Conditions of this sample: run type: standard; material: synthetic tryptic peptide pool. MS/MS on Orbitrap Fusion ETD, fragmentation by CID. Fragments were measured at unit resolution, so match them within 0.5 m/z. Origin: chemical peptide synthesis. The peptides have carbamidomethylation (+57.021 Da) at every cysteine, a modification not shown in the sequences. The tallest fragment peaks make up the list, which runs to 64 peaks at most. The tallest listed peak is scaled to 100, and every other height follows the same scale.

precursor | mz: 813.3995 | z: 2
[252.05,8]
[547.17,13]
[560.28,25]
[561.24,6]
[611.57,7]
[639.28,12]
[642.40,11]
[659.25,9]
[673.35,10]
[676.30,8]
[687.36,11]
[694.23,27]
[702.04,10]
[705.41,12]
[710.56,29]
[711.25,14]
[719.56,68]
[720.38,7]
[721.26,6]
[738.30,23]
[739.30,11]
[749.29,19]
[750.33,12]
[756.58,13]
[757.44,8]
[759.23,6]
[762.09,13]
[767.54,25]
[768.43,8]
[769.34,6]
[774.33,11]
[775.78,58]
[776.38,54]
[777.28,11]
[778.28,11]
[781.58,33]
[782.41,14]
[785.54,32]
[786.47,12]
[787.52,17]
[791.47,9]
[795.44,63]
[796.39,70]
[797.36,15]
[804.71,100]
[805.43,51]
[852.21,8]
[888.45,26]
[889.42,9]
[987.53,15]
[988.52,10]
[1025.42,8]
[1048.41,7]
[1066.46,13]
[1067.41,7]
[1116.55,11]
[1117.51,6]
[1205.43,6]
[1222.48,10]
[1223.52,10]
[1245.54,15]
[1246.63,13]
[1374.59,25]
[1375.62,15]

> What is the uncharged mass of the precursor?
1624.784 Da [(m/z − 1.00728) × 2].

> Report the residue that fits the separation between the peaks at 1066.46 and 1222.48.
A difference of 156.02 is observed; it matches arginine (R), residue mass 156.10.

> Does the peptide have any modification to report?
No modification to report.

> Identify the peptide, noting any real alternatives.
{"NHEEEVNTLRSQLG": "near certain, 99%"}

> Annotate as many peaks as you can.
| m/z | ion |
|---|---|
| 560.28 | y5 |
| 673.35 | y6 +L |
| 774.33 | y7 +T |
| 888.45 | y8 +N |
| 987.53 | y9 +V |
| 1116.55 | y10 +E |
| 1245.54 | y11 +E |
| 1374.59 | y12 +E |
| 756.58 | y13(2+) +H |
| 252.05 | b2 +NH |
| 639.28 | b5 +EEE |
| 738.30 | b6 +V |
| 852.21 | b7 +N |
| 1066.46 | b9 +TL |
| 1222.48 | b10 +R |
| 719.56 | b12(2+) +SQ |
| 775.78 | b13(2+) +L |
| 1048.41 | b9-18 |
| 1205.43 | b10-17 |
| 804.71 | parent-18(2+) |
| 561.24 | y5 isotope |
| 739.30 | b6 isotope |
| 889.42 | y8 isotope |
| 988.52 | y9 isotope |
| 1067.41 | b9 isotope |
| 1117.51 | y10 isotope |
| 1223.52 | b10 isotope |
| 1246.63 | y11 isotope |
| 1375.62 | y12 isotope |

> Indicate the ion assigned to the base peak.
You are looking at parent-18(2+) at m/z 804.71, which corresponds to the whole peptide after loss of water.

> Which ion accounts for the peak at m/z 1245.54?
m/z 1245.54 is labelled y11, which refers to the last 11 residues (EEVNTLRSQLG), charge 1+.

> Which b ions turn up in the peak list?
b2, b5, b6, b7, b9, b10, b12 and b13.